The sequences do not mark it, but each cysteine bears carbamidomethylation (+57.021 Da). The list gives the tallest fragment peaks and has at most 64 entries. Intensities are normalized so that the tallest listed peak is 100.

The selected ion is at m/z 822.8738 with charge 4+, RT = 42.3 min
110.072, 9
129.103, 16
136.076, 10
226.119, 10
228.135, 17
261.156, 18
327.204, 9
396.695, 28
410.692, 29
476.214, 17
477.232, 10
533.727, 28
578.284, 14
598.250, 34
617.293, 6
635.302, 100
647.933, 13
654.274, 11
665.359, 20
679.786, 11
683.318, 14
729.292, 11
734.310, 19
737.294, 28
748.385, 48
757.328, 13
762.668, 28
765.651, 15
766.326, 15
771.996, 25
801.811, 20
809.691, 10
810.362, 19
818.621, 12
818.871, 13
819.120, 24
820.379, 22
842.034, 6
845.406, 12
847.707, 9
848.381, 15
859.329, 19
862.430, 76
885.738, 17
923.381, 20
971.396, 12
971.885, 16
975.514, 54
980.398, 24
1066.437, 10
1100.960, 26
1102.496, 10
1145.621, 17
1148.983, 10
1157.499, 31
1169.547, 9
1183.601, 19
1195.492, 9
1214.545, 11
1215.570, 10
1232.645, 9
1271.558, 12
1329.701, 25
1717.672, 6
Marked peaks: {"y2 +NK": 261.156, "y4 +SE": 477.232, "y5 +T": 578.284, "y6 +G": 635.302, "y7 +L": 748.385, "y8 +N": 862.430, "y9 +I": 975.514, "y11 +GI": 1145.621, "y12 +S": 1232.645, "y13 +P": 1329.701, "y13^2": 665.359, "y21^2": 1169.547, "b5": 683.318, "b6 +H": 820.379, "b6^2": 410.692, "b7^2 +M": 476.214, "b8 +D": 1066.437, "b8^2": 533.727, "b9 +E": 1195.492, "b9^2": 598.250, "b10^2 +Y": 679.786, "b11^2 +D": 737.294, "b12^2 +E": 801.811, "b13 +D": 1717.672, "b13^2": 859.329, "b14^2 +K": 923.381, "b15^2 +N": 980.398, "b18^2 +PSG": 1100.960, "b18^3": 734.310, "b19^2 +I": 1157.499, "b19^3": 771.996, "b20^3 +I": 809.691, "b21^3 +N": 847.707, "y1-H2O": 129.103, "y6-H2O": 617.293, "y8-NH3": 845.406, "b15-H2O^2": 971.396, "b15-NH3^2": 971.885, "b19-NH3^2": 1148.983, "p-NH3^4": 818.621, "int IN": 228.135, "imm. H": 110.072, "imm. Y": 136.076, "p-NH3^4+i": 818.871, "p-NH3^4+2i": 819.120}
Top candidate: (ac)-GYRTYHMDEYDEDKNPSGIINLGTSENK (confidence 0.99)
Modified residues: acetylation on the N-terminus; Chemical formula: C140H210N38O52S; Theoretical neutral mass: 3287.4677 Da; Error: -0.5 ppm; Cleavages seen: 21 of 27; Taxon: Homo sapiens; Observed mass: 3287.466 Da; Residues whose order the peaks leave open: G1-Y5, S25-E26, N27-K28

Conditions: The analysed material came from Homo sapiens. Fragmentation | HCD.